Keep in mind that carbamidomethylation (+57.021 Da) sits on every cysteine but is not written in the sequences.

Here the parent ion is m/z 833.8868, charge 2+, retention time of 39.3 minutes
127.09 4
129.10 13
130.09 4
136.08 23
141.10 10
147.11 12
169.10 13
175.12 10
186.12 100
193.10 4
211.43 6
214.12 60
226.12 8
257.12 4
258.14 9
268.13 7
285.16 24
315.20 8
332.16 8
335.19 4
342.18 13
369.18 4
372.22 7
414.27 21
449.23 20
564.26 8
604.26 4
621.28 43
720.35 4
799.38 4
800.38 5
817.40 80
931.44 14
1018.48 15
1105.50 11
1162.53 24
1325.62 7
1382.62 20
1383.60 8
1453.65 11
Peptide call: NVAGYGSSNPVGDNSTK (almost certain)
PTMs: none | Chemical formula: C68H107N21O28 | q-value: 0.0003
Annotated peaks: y1 at 147.11, y3 at 335.19, y4 at 449.23, y5 at 564.26, y6 at 621.28, y7 at 720.35, y8 at 817.40, y9 at 931.44, y10 at 1018.48, y11 at 1105.50, y12 at 1162.53, y14 at 1382.62, y15 at 1453.65, b2 at 214.12, b3 at 285.16, b4 at 342.18, y1-H2O at 129.10, y1-NH3 at 130.09, y6-NH3 at 604.26, y8-H2O at 799.38, y8-NH3 at 800.38, b3-NH3 at 268.13, a2 at 186.12, internal-PVGD at 369.18, Y immonium at 136.08

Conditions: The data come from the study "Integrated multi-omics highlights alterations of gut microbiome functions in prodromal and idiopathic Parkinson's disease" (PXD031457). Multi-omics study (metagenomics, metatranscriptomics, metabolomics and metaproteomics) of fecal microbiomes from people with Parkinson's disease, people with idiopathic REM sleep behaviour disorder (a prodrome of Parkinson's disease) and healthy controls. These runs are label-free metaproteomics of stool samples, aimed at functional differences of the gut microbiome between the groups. Sample details: organism: human gut metagenome; material: feces. Digestion was done with trypsin. Measured on Q Exactive HF.